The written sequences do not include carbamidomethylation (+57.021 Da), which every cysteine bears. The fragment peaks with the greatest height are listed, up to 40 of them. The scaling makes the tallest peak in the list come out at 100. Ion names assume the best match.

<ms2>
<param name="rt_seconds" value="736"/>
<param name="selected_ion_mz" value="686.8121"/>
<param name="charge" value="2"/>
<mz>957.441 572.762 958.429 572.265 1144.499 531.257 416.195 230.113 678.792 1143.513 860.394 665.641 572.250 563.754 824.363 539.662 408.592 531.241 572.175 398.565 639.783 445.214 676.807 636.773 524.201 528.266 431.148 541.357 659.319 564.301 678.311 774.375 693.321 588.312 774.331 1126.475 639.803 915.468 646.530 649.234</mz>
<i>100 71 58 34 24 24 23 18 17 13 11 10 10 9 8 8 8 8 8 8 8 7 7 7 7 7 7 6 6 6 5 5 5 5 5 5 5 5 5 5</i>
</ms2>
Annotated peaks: y5 (531.26) | y6 +Q (659.32) | y8 +SN (860.39) | y9 +P (957.44) | y10 +W (1143.51) | y10^2 (572.27) | b2 +TQ (230.11) | b3 +W (416.20) | y10-17 (1126.48) | y10-17^2 (563.75) | b7-18 (824.36) | precursor-17^2 (678.31)
First choice: TQWPSNQPSDGR (0.90)
Molecular formula: C57H85N19O21 | Precursor mass error: -5.2 ppm | Precursor neutral mass: 1371.610 Da | Residues the ladder does not order: T1-Q2, S5-N6, P8-R12

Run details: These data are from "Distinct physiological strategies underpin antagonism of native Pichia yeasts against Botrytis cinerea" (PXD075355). Organisms in this study: Pichia kudriavzevii and Pichia kluyveri. Sample conditions: material: cells from culture; treatment: mono-culture. Enzyme used for proteolysis: trypsin. What were the spectra measured on? timsTOF Pro.